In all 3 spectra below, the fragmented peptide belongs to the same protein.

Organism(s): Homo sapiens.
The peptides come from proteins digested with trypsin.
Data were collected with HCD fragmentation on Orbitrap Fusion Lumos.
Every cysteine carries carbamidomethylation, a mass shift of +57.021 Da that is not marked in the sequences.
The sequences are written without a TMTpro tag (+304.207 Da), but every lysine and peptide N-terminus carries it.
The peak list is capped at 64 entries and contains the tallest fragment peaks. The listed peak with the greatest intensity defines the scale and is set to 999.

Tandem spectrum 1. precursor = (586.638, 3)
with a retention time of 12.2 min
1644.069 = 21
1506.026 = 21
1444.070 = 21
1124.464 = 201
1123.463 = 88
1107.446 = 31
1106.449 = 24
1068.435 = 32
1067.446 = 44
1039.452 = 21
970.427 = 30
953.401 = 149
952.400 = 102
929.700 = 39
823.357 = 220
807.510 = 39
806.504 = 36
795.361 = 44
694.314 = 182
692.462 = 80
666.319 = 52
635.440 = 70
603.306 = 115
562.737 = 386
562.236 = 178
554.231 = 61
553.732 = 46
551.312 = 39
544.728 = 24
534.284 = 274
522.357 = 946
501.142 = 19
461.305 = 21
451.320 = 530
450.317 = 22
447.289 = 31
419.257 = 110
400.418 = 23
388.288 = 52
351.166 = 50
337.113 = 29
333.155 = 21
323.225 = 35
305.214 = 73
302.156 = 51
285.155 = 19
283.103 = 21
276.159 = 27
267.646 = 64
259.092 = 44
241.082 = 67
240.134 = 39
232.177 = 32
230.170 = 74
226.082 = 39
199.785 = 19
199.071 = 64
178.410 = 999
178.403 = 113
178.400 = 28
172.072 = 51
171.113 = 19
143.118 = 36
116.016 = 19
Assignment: NDCEENGLAK
Confidence in the match: 0.99
Identified fragments:
1644.069 = 21 ?
1506.026 = 21 ?
1444.070 = 21 ?
1124.464 = 201 ?
1123.463 = 88 b7
1107.446 = 31 ?
1106.449 = 24 ?
1068.435 = 32 ?
1067.446 = 44 ?
1039.452 = 21 ?
970.427 = 30 ?
953.401 = 149 ?
952.400 = 102 b5
929.700 = 39 ?
823.357 = 220 b4
807.510 = 39 ?
806.504 = 36 y5
795.361 = 44 a4
694.314 = 182 b3
692.462 = 80 y4
666.319 = 52 a3
635.440 = 70 y3
603.306 = 115 ?
562.737 = 386 ?
562.236 = 178 ?
554.231 = 61 ?
553.732 = 46 ?
551.312 = 39 ?
544.728 = 24 ?
534.284 = 274 b2
522.357 = 946 y2
501.142 = 19 ?
461.305 = 21 ?
451.320 = 530 y1
450.317 = 22 ?
447.289 = 31 ?
419.257 = 110 b1
400.418 = 23 ?
388.288 = 52 ?
351.166 = 50 ?
337.113 = 29 ?
333.155 = 21 ?
323.225 = 35 ?
305.214 = 73 tag ion
302.156 = 51 ?
285.155 = 19 int NGL
283.103 = 21 ?
276.159 = 27 ?
267.646 = 64 ?
259.092 = 44 int EE
241.082 = 67 int EE-H2O
240.134 = 39 ?
232.177 = 32 ?
230.170 = 74 ?
226.082 = 39 ?
199.785 = 19 ?
199.071 = 64 ?
178.410 = 999 ?
178.403 = 113 ?
178.400 = 28 ?
172.072 = 51 int NG
171.113 = 19 int GL
143.118 = 36 int GL-CO
116.016 = 19 ?

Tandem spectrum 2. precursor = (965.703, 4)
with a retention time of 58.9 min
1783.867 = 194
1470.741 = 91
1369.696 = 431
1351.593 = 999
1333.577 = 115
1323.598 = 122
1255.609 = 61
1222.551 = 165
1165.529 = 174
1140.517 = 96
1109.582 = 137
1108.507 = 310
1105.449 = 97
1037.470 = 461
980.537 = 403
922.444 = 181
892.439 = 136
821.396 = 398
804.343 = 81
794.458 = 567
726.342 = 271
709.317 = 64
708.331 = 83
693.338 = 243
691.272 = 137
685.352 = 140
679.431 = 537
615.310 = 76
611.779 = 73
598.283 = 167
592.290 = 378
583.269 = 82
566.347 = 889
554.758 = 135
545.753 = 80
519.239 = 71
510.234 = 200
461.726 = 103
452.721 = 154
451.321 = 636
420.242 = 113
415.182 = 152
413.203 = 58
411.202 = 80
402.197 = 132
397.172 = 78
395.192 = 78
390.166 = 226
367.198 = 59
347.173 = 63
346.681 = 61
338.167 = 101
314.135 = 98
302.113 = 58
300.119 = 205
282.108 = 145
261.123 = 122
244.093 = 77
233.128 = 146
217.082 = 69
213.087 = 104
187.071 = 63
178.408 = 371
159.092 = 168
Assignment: DGDTQTDAGGEPDSLGQQPTDTPYEWDLDK
Confidence in the match: 0.99
Identified fragments:
1783.867 = 194 y12
1470.741 = 91 y9
1369.696 = 431 y8
1351.593 = 999 b11
1333.577 = 115 b11-H2O
1323.598 = 122 a11
1255.609 = 61 y7-NH3
1222.551 = 165 b10
1165.529 = 174 b9
1140.517 = 96 ?
1109.582 = 137 y6
1108.507 = 310 b8
1105.449 = 97 ?
1037.470 = 461 b7
980.537 = 403 y5
922.444 = 181 b6
892.439 = 136 y12^2
821.396 = 398 b5
804.343 = 81 ?
794.458 = 567 y4
726.342 = 271 ?
709.317 = 64 ?
708.331 = 83 ?
693.338 = 243 b4
691.272 = 137 int PYEWD
685.352 = 140 y8^2
679.431 = 537 y3
615.310 = 76 ?
611.779 = 73 ?
598.283 = 167 int PDSLGQ
592.290 = 378 b3
583.269 = 82 ?
566.347 = 889 y2
554.758 = 135 ?
545.753 = 80 ?
519.239 = 71 ?
510.234 = 200 ?
461.726 = 103 ?
452.721 = 154 ?
451.321 = 636 y1
420.242 = 113 b1
415.182 = 152 int PTDT
413.203 = 58 int PDSL
411.202 = 80 int GQQP
402.197 = 132 ?
397.172 = 78 ?
395.192 = 78 ?
390.166 = 226 int PYE
367.198 = 59 ?
347.173 = 63 ?
346.681 = 61 ?
338.167 = 101 ?
314.135 = 98 int PTD
302.113 = 58 int WD
300.119 = 205 int PDS
282.108 = 145 int PDS-H2O
261.123 = 122 int PY
244.093 = 77 int DAG
233.128 = 146 int PY-CO
217.082 = 69 int DT
213.087 = 104 int PD
187.071 = 63 int DA
178.408 = 371 ?
159.092 = 168 imm W

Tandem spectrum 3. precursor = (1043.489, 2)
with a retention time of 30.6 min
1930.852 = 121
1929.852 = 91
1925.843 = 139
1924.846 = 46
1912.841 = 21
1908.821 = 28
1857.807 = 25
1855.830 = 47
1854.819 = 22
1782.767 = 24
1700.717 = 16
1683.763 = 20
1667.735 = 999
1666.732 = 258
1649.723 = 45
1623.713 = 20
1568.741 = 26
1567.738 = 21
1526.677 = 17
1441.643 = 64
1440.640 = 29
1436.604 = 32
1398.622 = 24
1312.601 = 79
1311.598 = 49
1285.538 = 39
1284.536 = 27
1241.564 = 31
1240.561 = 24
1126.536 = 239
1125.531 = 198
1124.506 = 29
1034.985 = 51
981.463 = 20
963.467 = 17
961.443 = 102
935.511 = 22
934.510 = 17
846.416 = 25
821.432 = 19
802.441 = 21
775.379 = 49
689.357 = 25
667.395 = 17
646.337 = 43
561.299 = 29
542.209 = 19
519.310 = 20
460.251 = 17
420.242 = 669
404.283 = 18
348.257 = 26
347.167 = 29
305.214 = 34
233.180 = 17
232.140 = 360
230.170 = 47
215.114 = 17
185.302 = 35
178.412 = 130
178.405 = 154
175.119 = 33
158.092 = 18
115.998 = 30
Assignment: DPEEADYCIQTLDGR
Confidence in the match: 0.99
Identified fragments:
1930.852 = 121 ?
1929.852 = 91 ?
1925.843 = 139 ?
1924.846 = 46 ?
1912.841 = 21 ?
1908.821 = 28 ?
1857.807 = 25 ?
1855.830 = 47 ?
1854.819 = 22 ?
1782.767 = 24 ?
1700.717 = 16 ?
1683.763 = 20 ?
1667.735 = 999 ?
1666.732 = 258 y14
1649.723 = 45 y14-NH3
1623.713 = 20 ?
1568.741 = 26 ?
1567.738 = 21 ?
1526.677 = 17 ?
1441.643 = 64 ?
1440.640 = 29 y12
1436.604 = 32 ?
1398.622 = 24 ?
1312.601 = 79 ?
1311.598 = 49 y11
1285.538 = 39 b8 13C
1284.536 = 27 b8
1241.564 = 31 y10 13C
1240.561 = 24 y10
1126.536 = 239 y9 13C
1125.531 = 198 y9
1124.506 = 29 b7
1034.985 = 51 ?
981.463 = 20 ?
963.467 = 17 ?
961.443 = 102 b6
935.511 = 22 ?
934.510 = 17 ?
846.416 = 25 b5
821.432 = 19 ?
802.441 = 21 y7
775.379 = 49 b4
689.357 = 25 y6
667.395 = 17 ?
646.337 = 43 b3
561.299 = 29 y5
542.209 = 19 int PEEAD
519.310 = 20 ?
460.251 = 17 y4
420.242 = 669 b1
404.283 = 18 ?
348.257 = 26 ?
347.167 = 29 y3
305.214 = 34 tag ion
233.180 = 17 ?
232.140 = 360 y2
230.170 = 47 ?
215.114 = 17 y2-NH3
185.302 = 35 ?
178.412 = 130 ?
178.405 = 154 ?
175.119 = 33 y1
158.092 = 18 y1-NH3
115.998 = 30 ?

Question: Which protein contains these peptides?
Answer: 17S U2 SnRNP complex component HTATSF1 (HTATSF1, O43719).

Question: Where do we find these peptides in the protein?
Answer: DGDTQTDAGGEPDSLGQQPTDTPYEWDLDK (27-56), DPEEADYCIQTLDGR (321-335), NDCEENGLAK (510-519).

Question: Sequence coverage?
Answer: The peptides cover 55 of the 755 residues, i.e. 7%.